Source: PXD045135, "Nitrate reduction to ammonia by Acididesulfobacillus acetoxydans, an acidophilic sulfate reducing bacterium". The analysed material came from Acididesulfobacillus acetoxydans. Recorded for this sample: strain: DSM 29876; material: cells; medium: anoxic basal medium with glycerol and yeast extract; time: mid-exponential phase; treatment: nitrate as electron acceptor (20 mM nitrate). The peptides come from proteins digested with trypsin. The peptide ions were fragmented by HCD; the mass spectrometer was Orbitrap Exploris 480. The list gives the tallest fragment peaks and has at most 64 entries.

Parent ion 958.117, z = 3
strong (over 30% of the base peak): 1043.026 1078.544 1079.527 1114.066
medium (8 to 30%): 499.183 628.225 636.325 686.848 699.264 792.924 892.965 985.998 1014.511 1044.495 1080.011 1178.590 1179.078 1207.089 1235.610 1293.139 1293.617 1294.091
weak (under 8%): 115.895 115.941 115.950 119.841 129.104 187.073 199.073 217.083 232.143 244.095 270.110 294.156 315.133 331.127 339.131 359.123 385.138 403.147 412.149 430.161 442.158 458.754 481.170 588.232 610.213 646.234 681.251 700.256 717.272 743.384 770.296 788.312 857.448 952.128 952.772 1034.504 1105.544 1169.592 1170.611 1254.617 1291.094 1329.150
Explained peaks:
* 187.073 = internal-AD
* 199.073 = b2-H2O
* 217.083 = b2
* 232.143 = y2
* 244.095 = internal-ADG
* 270.110 = b3-H2O
* 315.133 = internal-GGEA
* 331.127 = internal-SADG
* 359.123 = internal-DGGE
* 385.138 = b4-H2O
* 403.147 = b4
* 442.158 = b5-H2O
* 458.754 = y8²⁺
* 499.183 = b6-H2O
* 628.225 = b7-H2O
* 636.325 = y11²⁺
* 646.234 = b7
* 686.848 = y12²⁺
* 699.264 = b8-H2O
* 717.272 = b8
* 743.384 = y13²⁺
* 770.296 = b9-H2O
* 788.312 = b9
* 792.924 = y14²⁺
* 857.448 = y15²⁺
* 892.965 = y16²⁺
* 985.998 = y18²⁺
* 1014.511 = y19²⁺
* 1034.504 = y20-NH3²⁺
* 1043.026 = y20²⁺
* 1078.544 = y21²⁺
* 1105.544 = y22-NH3²⁺
* 1114.066 = y22²⁺
* 1178.590 = y23²⁺
* 1207.089 = y24²⁺
* 1235.610 = y25²⁺
* 1254.617 = y11-NH3
Leading candidate: ESADGGEAAGGGEAEVLTPEEQLSRAEGR
Chance of being right: 99%
Competing matches: none in contention
Mods: none; Elemental formula: C115H186N36O50; Matched intensity: 72%; Species: Acididesulfobacillus acetoxydans